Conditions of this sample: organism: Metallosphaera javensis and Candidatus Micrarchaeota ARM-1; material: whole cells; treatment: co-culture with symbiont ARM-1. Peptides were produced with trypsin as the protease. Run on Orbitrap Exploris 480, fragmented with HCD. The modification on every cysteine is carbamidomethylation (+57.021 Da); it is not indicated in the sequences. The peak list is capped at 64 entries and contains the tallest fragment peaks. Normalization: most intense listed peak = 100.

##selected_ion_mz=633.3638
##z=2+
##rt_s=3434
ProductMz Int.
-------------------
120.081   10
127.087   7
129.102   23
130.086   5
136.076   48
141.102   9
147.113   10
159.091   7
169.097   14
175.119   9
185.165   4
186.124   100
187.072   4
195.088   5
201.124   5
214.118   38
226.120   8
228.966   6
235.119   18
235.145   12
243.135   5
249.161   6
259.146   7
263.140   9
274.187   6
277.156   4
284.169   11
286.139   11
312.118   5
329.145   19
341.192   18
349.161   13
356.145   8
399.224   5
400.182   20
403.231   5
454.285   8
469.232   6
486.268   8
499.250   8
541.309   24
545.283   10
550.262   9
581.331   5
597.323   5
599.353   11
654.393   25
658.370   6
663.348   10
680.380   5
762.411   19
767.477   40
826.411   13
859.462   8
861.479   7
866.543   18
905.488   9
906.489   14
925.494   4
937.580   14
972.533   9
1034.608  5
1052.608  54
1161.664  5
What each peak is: 147.11: y1 +K | 284.17: y2 +H | 341.19: y3 +G | 541.31: y5 +SI | 654.39: y6 +I | 767.48: y7 +I | 866.54: y8 +V | 937.58: y9 +A | 1052.61: y10 +D | 214.12: b2 +NV | 329.15: b3 +D | 400.18: b4 +A | 499.25: b5 +V | 129.10: y1-H2O | 130.09: y1-NH3 | 312.12: b3-NH3 | 186.12: a2 | 187.07: int DA | 195.09: int GH | 201.12: int IS | 286.14: int VDA | 399.22: int DAVI
Peptide call: NVDAVIISIGHK - 99%
PTMs: none | Chemical formula: C56H96N16O17 | Precursor error: -0.7 ppm | Share of listed intensity explained: 54% | Bond coverage: 9 of 11 | Precursor neutral mass: 1264.713 Da